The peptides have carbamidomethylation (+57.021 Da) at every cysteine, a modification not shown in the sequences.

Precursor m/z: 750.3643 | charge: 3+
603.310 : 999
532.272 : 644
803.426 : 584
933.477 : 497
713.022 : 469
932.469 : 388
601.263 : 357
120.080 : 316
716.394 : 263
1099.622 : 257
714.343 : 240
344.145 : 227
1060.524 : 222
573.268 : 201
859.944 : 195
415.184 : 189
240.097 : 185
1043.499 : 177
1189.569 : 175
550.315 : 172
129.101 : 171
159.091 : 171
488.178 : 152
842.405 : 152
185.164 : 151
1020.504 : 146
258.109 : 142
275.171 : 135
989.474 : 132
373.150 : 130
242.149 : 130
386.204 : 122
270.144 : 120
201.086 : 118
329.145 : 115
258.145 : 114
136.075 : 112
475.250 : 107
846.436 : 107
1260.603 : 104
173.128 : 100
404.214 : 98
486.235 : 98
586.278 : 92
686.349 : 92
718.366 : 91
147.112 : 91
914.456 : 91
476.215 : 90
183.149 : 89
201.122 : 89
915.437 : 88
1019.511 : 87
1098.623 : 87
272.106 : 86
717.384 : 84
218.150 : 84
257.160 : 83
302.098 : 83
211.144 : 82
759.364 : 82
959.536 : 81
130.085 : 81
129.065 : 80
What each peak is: 147.11 y1 +K, 275.17 y2 +Q, 404.21 y3 +E, 475.25 y4 +A, 532.27 y5 +G, 603.31 y6 +A, 716.39 y7 +I, 803.43 y8 +S, 932.47 y9 +E, 1260.60 y12 +AEQ, 344.15 b3 +LDD, 415.18 b4 +A, 601.26 b5 +W, 714.34 b6 +I, 842.41 b7 +Q, 989.47 b8 +F, 129.10 y1-H2O, 130.09 y1-NH3, 257.16 y2-H2O, 258.15 y2-NH3, 386.20 y3-H2O, 586.28 y6-NH3, 914.46 y9-H2O, 915.44 y9-NH3, 759.36 y14-H2O(2+), 201.12 a2, 573.27 a5, 686.35 a6, 129.07 int. AG, 201.09 int. AE, 240.10 int. EQ-H2O, 242.15 int. IQ, 258.11 int. EQ, 302.10 int. DDA, 329.15 int. AEQ, 373.15 int. DAW, 476.22 int. QFAE, 486.24 int. DAWI, 488.18 int. DDAW, 120.08 immonium F, 159.09 immonium W
Best hit: LDDAWIQFAEQESIAGAEQK, confident, 99%
Elemental formula: C99H149N25O35; Calculated mass: 2248.0648 Da; Precursor mass error: +2.8 ppm; Share of listed intensity explained: 68%; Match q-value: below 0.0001; Source protein: Beta-glucosidase-like sfr2 (KIW84_040807, A0A9D4X830); Organism: Pisum sativum; Residues the ladder does not order: L1-D3, A9-Q11

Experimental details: Taxon: Lathyrus oleraceus. Conditions of this sample: material: chloroplast membrane fraction; extract: sucrose gradient membrane fraction, in-gel tryptic digest. Protease: trypsin. These spectra were measured on Orbitrap Eclipse.